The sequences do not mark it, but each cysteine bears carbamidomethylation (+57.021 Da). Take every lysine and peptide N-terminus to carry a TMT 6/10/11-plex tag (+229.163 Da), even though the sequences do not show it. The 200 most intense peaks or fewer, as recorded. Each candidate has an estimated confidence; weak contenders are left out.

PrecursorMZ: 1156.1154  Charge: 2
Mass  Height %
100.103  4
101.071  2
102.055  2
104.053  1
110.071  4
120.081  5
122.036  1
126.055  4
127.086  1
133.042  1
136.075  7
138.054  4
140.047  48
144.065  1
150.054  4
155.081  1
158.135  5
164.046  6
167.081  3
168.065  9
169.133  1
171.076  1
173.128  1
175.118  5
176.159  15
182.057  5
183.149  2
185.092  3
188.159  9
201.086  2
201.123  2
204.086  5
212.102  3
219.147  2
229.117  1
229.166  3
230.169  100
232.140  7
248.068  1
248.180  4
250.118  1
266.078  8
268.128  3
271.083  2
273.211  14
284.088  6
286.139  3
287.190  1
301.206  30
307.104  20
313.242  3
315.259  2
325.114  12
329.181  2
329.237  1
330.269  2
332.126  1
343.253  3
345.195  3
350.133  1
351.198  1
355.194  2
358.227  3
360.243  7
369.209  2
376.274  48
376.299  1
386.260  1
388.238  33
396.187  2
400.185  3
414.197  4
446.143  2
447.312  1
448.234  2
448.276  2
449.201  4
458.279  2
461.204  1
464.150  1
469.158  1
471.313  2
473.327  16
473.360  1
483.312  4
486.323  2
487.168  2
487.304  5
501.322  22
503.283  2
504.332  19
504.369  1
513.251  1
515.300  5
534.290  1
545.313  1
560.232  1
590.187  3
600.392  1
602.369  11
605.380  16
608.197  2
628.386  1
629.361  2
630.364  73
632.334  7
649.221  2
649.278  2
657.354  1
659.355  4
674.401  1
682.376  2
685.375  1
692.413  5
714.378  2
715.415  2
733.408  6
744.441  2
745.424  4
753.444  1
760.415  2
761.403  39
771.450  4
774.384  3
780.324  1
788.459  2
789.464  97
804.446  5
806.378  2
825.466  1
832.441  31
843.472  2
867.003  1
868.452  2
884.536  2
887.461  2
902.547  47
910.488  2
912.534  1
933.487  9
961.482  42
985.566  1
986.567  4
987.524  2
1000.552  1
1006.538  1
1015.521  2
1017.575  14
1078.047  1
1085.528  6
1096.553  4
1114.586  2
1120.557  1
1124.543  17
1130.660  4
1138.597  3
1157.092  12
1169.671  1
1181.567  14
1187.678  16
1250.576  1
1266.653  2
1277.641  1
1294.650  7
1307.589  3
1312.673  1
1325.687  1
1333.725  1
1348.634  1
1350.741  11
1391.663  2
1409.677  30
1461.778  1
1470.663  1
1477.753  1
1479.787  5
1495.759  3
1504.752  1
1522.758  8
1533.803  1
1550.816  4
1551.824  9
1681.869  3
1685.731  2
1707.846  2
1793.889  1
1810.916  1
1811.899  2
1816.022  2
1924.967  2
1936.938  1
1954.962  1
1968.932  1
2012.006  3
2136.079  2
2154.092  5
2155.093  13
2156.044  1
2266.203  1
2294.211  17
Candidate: ASLEMAEYGLDLPSTQK (99%)
Mods: only the fixed ones | Molecular formula: C96[13C]8H169N21[15N]2O33S | Precursor mass error: -0.9 ppm | Matched intensity: 66% | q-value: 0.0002 | From protein: Calponin-homology (CH) domain-containing protein (NEMVEDRAFT_v1g211305, A7SF38) | Location: 634-650 | Protein's organism: Nematostella vectensis | Neutral mass: 2310.216 Da
Peak assignments:
immonium Q	101.071
immonium E	102.055
immonium M	104.053
immonium Y	136.075
internal-PS-H2O	167.081
internal-SL-CO	173.128
internal-PS	185.092
internal-AE	201.086
internal-SL	201.123
internal-LD	229.117
whole tag	230.169
a1	273.211
internal-GLD	286.139
b1	301.206
internal-EMA	332.126
internal-EYG	350.133
a2	360.243
y1	376.274
b2	388.238
internal-PSTQ	414.197
internal-YGLD	449.201
internal-SLEM	461.204
a3	473.327
b3-H2O	483.312
y2-H2O	486.323
y2-NH3	487.304
b3	501.322
y2	504.332
a4	602.369
y3	605.380
b4	630.364
y4-H2O	674.401
y4	692.413
a5	733.408
b5	761.403
y5-H2O	771.450
y5	789.464
a6	804.446
b6	832.441
y6-H2O	884.536
y6	902.547
a7	933.487
b7	961.482
y7-NH3	1000.552
y7	1017.575
a8	1096.553
b8	1124.543
y8	1130.660
y9-H2O	1169.671
b9	1181.567
y9	1187.678
a10	1266.653
b10	1294.650
y10-NH3	1333.725
y10	1350.741
b11-H2O	1391.663
b11	1409.677
y11-H2O	1461.778
y11	1479.787
b12-H2O	1504.752
b12	1522.758
y12-NH3	1533.803
y12	1550.816
y13	1681.869
y14-NH3	1793.889
y14	1810.916

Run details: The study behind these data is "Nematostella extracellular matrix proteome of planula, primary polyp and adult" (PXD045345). This one is from Nematostella vectensis. Conditions of this sample: material: decellularized mesoglea (extracellular matrix). Peptides were generated by digestion with trypsin. Mass spectrometer used: Q Exactive.